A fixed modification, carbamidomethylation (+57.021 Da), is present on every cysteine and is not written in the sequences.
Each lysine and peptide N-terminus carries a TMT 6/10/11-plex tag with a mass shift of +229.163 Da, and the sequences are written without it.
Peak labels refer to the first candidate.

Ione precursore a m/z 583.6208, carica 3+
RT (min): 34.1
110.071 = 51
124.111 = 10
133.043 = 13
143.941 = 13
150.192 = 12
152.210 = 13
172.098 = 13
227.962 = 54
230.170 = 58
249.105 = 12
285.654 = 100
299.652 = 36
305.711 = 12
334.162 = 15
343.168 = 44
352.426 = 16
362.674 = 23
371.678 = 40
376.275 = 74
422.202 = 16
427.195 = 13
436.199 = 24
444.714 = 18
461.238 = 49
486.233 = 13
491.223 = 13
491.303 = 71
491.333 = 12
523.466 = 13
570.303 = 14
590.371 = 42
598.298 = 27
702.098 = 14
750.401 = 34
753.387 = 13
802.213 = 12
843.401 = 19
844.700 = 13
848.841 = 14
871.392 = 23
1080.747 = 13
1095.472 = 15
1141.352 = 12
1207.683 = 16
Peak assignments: 376.28 y1 +K, 491.30 y2 +D, 590.37 y3 +V, 750.40 y4 +C, 461.24 b2 +AC, 598.30 b3 +H, 299.65 b3²⁺, 343.17 b4²⁺ +S, 371.68 b5²⁺ +G, 871.39 b6 +E, 436.20 b6²⁺, 334.16 b4-H2O²⁺, 362.67 b5-H2O²⁺, 427.20 b6-H2O²⁺, 491.22 b7-H2O²⁺, 570.30 a3, 843.40 a6, 110.07 Imm-H, 133.04 Imm-C(cam), 230.17 whole tag
Candidate: ACHSGEQCVDK - 99%
Modified residues: only the fixed ones
Chemical formula: C65[13C]8H119N19[15N]2O24S2
Monoisotopic mass: 1747.8387 Da
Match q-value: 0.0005
Residues the ladder does not order: A1-C2

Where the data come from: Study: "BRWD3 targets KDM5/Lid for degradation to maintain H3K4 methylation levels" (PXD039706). In terms of species, the sample is from Drosophila melanogaster. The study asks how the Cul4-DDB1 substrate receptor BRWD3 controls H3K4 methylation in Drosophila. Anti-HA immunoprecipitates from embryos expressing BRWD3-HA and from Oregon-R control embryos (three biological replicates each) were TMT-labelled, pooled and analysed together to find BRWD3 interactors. Digestion enzyme: trypsin. Spectra were acquired by HCD fragmentation; the instrument was Orbitrap Fusion.